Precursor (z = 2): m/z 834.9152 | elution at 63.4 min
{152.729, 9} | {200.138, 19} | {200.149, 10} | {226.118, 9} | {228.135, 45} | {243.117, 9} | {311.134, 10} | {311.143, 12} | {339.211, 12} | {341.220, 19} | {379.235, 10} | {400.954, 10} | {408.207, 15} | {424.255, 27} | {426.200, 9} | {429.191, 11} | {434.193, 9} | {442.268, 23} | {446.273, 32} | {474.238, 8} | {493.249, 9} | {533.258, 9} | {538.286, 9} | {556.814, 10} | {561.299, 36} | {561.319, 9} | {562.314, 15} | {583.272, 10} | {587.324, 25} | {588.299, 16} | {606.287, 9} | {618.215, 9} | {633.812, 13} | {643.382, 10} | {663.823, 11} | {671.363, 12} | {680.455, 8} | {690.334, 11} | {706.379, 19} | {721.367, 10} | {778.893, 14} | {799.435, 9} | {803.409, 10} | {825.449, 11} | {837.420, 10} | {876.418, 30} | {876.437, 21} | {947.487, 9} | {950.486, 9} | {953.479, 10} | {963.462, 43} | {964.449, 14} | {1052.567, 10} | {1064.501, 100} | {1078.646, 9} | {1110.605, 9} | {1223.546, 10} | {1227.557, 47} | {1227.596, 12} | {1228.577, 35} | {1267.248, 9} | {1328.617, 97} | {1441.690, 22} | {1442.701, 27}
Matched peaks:
m/z 446.273: y(4)
m/z 561.299: y(5) +D
m/z 690.334: y(6) +E
m/z 876.418: y(7) +W
m/z 963.462: y(8) +S
m/z 1064.501: y(9) +T
m/z 1227.557: y(10) +Y
m/z 1328.617: y(11) +T
m/z 1441.690: y(12) +L
m/z 228.135: b(2) +[Carbamidomethyl]-GL
m/z 341.220: b(3) +L
m/z 442.268: b(4) +T
m/z 706.379: b(6) +YT
m/z 1223.546: b(10)
m/z 424.255: b(4)-18
m/z 587.324: b(5)-18
m/z 200.138: a(2)
m/z 1442.701: y(12) isotope
Peptide call: [Carbamidomethyl]-GLLTYTSWEDALSR
Confidence: fair
Measured neutral mass: 1667.816 Da

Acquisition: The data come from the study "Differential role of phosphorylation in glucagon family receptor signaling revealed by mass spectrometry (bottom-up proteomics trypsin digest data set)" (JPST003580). The material is from Homo sapiens. Proteolytic enzyme: trypsin.